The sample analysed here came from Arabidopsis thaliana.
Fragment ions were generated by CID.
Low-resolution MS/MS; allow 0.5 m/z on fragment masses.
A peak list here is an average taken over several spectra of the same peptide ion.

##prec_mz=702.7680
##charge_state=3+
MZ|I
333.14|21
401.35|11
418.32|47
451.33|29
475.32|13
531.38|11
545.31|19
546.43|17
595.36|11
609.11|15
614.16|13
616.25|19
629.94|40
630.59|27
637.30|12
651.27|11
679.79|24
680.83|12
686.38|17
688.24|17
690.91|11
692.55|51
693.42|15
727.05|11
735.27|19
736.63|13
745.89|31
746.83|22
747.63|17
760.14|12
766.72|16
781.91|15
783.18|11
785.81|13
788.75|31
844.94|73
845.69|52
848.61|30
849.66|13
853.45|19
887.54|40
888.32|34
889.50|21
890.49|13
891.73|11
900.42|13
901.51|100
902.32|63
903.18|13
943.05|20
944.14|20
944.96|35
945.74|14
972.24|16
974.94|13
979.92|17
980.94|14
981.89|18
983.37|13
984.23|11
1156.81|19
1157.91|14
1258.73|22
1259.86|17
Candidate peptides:
* [+304.2054]-ILGFIPIK[+304.2054]APDSAR (prob. 99%)
Mods: an iTRAQ 8-plex tag on the N-terminus and an iTRAQ 8-plex tag on K8; Molecular formula: C84[13C]14H164N24[15N]2O24; Calculated mass: 2105.2822 Da; Species: Arabidopsis thaliana; Order taken from the database: P6-K8, P10-D11, S12-R14
Fragment assignments:
* 333.14 = y3
* 418.32 = b1
* 531.38 = b2
* 545.31 = y5
* 616.25 = y6
* 629.94 = y9^2
* 686.38 = y10^2
* 745.89 = b8^2
* 760.14 = y11^2
* 788.75 = y12^2
* 844.94 = y13^2
* 848.61 = b5
* 849.66 = b5 iso1
* 887.54 = b11^2
* 1258.73 = y9
* 1259.86 = y9 iso1